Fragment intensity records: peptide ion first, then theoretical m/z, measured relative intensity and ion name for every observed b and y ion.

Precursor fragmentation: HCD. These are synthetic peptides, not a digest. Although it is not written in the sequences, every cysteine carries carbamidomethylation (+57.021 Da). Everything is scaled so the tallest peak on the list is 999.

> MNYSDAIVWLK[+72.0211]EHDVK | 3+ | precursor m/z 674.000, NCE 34
147.113 296 y1
246.091 700 b2
246.181 354 y2
361.208 155 y3
470.759 60 y7^2+
498.267 433 y4
563.798 139 y8^2+
627.310 255 y5
806.422 59 y13^2+
827.426 526 y6
940.510 552 y7
1126.589 999 y8
1225.658 737 y9
1338.742 173 y10

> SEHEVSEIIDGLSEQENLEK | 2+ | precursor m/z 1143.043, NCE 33
147.113 76 y1
354.141 488 b3
483.183 999 b4
503.282 142 y4
582.252 582 b5
798.326 261 b7
911.411 348 b8
976.458 202 y8
1024.495 145 b9
1146.564 386 y10
1261.591 244 y11
1374.675 217 y12
1703.833 262 y15

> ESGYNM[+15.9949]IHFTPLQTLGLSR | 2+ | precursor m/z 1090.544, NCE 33
175.119 204 y1
262.151 76 y2
375.235 45 y3
432.257 130 y4
545.341 58 y5
646.388 118 y6
685.383 135 y12^2+
698.245 74 b6
774.447 54 y7
872.464 44 y15^2+
948.388 89 b8
984.584 999 y9
1085.631 724 y10
1095.456 80 b9
1196.504 40 b10
1232.700 829 y11
1369.759 912 y12
1482.843 167 y13

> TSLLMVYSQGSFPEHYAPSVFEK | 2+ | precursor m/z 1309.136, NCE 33
147.113 249 y1
302.171 945 b3
415.255 621 b4
423.224 372 y3
546.296 307 b5
706.377 999 y6
777.414 433 y7
940.477 303 y8
1303.632 463 y11

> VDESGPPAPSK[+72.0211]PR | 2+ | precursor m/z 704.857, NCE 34
175.119 153 y1
215.103 175 b2
272.172 180 y2
344.145 72 b3
364.208 19 y6^2+
412.735 115 y7^2+
461.261 999 y8^2+
472.288 33 y3
488.199 19 b5
489.772 18 y9^2+
559.320 26 y4
656.373 885 y5
727.410 172 y6
753.341 28 b8
824.462 905 y7
921.515 569 y8
978.537 413 y9
1065.569 242 y10
1194.611 61 y11
1309.638 39 y12

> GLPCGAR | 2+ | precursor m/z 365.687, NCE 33
171.113 31 b2
175.119 999 y1
246.156 32 y2
268.166 22 b3

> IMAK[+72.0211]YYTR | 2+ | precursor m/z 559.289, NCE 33
175.119 332 y1
245.132 110 b2
276.167 24 y2
401.708 55 y5^2+
437.227 40 y6^2+
439.230 81 y3
502.747 19 y7^2+
602.293 302 y4
802.409 197 y5
873.446 999 y6
1004.487 350 y7

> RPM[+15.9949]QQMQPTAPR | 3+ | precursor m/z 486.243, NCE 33
175.119 65 y1
254.161 227 b2
265.131 57 b4^2+
271.158 92 y5^2+
272.172 90 y2
329.160 114 b5^2+
343.209 53 y3
394.681 39 b6^2+
401.197 55 b3
444.257 92 y4
529.255 106 b4
541.309 999 y5
657.314 433 b5
669.368 98 y6
788.354 156 b6
800.408 29 y7
916.413 34 b7

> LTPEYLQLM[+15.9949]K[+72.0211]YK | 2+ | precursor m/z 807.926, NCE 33
147.113 767 y1
215.139 616 b2
310.176 239 y2
510.292 366 y3
657.328 350 y4
700.860 334 y10^2+
751.384 424 y11^2+
770.412 995 y5
898.470 518 y6
958.524 645 b8
1011.554 612 y7
1174.618 684 y8
1303.660 999 y9
1400.713 451 y10

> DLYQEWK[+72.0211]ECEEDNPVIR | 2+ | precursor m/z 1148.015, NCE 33
175.119 642 y1
229.118 490 b2
288.203 206 y2
392.182 282 b3
484.324 870 y4
598.367 999 y5
649.283 324 b5
842.437 258 y7

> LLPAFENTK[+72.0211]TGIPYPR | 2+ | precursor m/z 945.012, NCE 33
175.119 130 y1
227.175 92 b2
272.172 217 y2
324.228 29 b3
435.235 47 y3
532.288 999 y4
645.372 77 y5
702.393 253 y6
803.441 396 y7
831.928 170 y14^2+
1003.557 272 y8
1086.583 32 b9
1104.605 239 y9
1218.648 401 y10
1347.690 335 y11
1494.759 348 y12
1565.796 157 y13
1662.849 248 y14